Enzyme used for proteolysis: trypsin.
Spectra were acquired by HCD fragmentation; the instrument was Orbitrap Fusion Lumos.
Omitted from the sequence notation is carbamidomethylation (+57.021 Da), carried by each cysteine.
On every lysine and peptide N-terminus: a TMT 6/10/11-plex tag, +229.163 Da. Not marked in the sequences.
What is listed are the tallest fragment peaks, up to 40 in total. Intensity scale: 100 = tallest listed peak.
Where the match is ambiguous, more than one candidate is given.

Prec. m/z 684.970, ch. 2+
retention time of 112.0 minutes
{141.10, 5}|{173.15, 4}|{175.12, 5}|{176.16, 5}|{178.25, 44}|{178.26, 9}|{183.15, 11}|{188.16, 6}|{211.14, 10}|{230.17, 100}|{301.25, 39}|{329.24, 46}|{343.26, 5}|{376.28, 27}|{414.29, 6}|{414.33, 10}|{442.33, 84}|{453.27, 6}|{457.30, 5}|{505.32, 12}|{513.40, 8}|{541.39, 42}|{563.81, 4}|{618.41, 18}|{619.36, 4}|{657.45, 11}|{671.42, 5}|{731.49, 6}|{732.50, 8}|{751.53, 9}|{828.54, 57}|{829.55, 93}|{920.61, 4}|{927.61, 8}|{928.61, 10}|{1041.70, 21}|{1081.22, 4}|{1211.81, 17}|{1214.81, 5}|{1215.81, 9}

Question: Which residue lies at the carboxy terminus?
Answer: Lysine [K].

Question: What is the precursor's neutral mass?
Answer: With 1.00728 as the proton mass, (m/z − 1.00728) × 2 = 1367.925 Da.

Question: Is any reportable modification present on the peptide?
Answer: No, nothing to report.

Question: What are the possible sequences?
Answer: VLVPLLEK [high, 99%]

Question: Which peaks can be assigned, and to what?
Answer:
mz,ion
230.17,tag ion
442.33,b2
828.54,y5
329.24,b1
541.39,b3
301.25,a1
376.28,y1
618.41,y3
505.32,y2
183.15,PL-CO internal
414.33,a2
211.14,PL internal
751.53,b5
927.61,y6
513.40,a3
453.27,PLLE internal
731.49,y4

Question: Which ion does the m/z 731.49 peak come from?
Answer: The annotation at m/z 731.49 is y4, which stands for the last 4 residues (LLEK), charge 1+.

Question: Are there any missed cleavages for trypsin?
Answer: No missed sites.

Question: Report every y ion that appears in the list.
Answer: y1, y2, y3, y4, y5 and y6.

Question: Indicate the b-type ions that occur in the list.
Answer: b1, b2, b3 and b5.